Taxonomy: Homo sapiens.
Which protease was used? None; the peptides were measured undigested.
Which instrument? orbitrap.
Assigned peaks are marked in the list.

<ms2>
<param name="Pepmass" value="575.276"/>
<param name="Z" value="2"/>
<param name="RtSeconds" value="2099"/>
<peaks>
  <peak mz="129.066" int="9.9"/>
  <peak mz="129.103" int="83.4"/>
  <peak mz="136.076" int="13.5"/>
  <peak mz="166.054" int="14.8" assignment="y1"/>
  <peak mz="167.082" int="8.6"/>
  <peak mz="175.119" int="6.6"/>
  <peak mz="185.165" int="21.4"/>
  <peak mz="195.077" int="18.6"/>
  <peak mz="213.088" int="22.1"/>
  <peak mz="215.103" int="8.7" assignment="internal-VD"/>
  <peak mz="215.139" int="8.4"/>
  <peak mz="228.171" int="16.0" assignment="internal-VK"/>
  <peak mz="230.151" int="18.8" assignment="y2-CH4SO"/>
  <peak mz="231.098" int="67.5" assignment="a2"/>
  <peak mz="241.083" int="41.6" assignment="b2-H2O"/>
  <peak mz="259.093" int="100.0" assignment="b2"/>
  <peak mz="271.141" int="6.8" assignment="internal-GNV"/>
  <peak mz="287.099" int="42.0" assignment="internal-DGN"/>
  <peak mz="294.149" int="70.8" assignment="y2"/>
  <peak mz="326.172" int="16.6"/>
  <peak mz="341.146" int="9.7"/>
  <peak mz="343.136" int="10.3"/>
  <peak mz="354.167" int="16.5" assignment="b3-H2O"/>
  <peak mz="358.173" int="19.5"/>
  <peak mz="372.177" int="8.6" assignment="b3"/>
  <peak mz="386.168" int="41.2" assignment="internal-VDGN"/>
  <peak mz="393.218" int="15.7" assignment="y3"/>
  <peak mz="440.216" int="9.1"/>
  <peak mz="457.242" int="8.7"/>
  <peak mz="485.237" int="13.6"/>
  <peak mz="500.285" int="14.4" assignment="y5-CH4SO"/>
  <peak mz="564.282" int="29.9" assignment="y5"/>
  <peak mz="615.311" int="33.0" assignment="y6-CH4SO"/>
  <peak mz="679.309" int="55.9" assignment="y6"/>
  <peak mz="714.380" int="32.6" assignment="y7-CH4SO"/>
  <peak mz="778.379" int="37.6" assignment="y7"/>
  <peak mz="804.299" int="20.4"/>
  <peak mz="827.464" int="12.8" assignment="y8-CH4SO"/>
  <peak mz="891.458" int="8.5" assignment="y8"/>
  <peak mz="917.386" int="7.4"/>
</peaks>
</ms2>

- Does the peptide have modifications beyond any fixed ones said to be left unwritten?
  Yes, the peptide bears oxidation on M10.

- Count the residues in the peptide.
  Peptide length = 10 residues.

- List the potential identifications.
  {"EEIVDGNVKM(ox)": 0.99}

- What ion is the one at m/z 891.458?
  At m/z 891.458 the ion is y8, which denotes the last 8 residues (IVDGNVKM), charge 1+.

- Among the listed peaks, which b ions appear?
  b2 and b3.

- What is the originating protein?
  Alpha-actinin-1 (ACTN1, P12814), residues 113 to 122; the same sequence is also encoded elsewhere (other genes: 1).

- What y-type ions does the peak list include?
  y1, y2, y3, y5, y6, y7 and y8.